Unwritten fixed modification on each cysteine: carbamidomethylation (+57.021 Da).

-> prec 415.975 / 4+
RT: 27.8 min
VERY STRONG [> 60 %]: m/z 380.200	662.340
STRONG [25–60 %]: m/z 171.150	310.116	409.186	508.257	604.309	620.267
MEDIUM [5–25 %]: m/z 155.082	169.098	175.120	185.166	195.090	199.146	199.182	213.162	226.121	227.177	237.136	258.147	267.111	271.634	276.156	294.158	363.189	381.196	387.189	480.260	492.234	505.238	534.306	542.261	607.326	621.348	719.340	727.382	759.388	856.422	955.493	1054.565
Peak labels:
276.156 y2 +EK
542.261 y4 +HE
271.634 y4^2
727.382 y6 +GK
856.422 y7 +E
955.493 y8 +V
1054.565 y9 +V
199.146 b2 +VV
508.257 b5 +DGH
607.326 b6 +V
258.147 y2-H2O
387.189 y3-H2O
171.150 a2
480.260 a5
294.158 internal-GHV
310.116 internal-DGH
409.186 internal-VDGH
Best candidate: VVDGHVVVEGKHEEK
Confidence in the match: high, 99%
Modified residues: none | Chemical formula: C72H117N21O24 | Explained intensity: 36% | Backbone bonds with an ion: 8 of 14 | Taxon: Bombyx mori | Measured neutral mass: 1659.871 Da | Order not fixed by the main ion series: D3-H5, G10-K11, H12-E13, E14-K15

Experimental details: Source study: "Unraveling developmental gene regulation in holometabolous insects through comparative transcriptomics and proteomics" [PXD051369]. The specimen is from Bombyx mori. The sample: material: whole animal; time: egg, freshly laid (white); stage: egg. Protease: trypsin. The mass spectrometer used was Orbitrap Exploris 480, with HCD as the fragmentation method.